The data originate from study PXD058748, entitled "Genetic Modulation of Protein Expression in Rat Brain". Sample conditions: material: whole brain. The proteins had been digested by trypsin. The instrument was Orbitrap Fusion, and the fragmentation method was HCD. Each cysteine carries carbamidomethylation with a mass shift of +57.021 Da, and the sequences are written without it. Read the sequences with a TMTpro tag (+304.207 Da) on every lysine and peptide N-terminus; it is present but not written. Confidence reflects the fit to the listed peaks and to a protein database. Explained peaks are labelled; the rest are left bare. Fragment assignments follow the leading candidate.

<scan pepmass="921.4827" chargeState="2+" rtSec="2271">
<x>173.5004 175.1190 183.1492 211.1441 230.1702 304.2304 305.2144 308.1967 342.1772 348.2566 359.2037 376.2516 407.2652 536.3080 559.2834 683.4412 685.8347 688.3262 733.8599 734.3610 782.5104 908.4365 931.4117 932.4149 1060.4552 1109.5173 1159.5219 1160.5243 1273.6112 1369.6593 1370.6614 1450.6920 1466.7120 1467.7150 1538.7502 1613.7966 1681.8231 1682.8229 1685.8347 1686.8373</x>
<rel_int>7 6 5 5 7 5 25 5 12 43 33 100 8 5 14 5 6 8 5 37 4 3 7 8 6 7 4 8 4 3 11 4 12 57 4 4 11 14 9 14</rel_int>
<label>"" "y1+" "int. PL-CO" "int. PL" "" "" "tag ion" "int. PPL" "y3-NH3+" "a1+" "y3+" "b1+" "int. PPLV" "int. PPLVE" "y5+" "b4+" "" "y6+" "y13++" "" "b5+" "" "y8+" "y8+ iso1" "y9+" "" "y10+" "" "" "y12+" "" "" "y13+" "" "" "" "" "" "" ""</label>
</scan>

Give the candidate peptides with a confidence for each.
APPLVENEEAEPSR, 0.99